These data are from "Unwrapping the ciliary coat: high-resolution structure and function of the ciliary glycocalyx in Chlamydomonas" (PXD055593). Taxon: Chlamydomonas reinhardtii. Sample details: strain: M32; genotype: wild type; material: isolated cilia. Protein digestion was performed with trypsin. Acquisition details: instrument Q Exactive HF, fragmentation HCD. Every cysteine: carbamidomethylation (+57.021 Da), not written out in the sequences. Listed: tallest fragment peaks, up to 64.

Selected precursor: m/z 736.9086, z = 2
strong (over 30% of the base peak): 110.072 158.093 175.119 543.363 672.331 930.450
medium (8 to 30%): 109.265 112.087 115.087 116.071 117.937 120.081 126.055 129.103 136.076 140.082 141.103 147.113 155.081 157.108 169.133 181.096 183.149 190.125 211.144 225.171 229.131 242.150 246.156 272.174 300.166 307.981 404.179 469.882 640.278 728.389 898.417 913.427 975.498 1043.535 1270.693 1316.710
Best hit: RLEVTESDLIAAR
Confidence: 0.99
Other possibilities: -
PTMs: none
Chemical formula: C62H109N19O22
Error: +2.2 ppm
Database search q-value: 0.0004
From protein: Uncharacterized protein (CHLRE_06g275950v5, A0A2K3DNN1)
Location: 1931-1943
Observed mass: 1471.803 Da
Order not fixed by the main ion series: L2-V4, T5-E6, S7-D8, I10-A11
Annotated peaks: immonium R-NH3 at 112.087 | y1-H2O at 157.108 | y1-NH3 at 158.093 | y1 at 175.119 | y2-NH3 at 229.131 | y2 at 246.156 | y3-NH3 at 300.166 | y5 at 543.363 | b6 at 728.389 | b8-NH3 at 913.427 | b8 at 930.450 | y9 at 975.498 | b9 at 1043.535 | y12 at 1316.710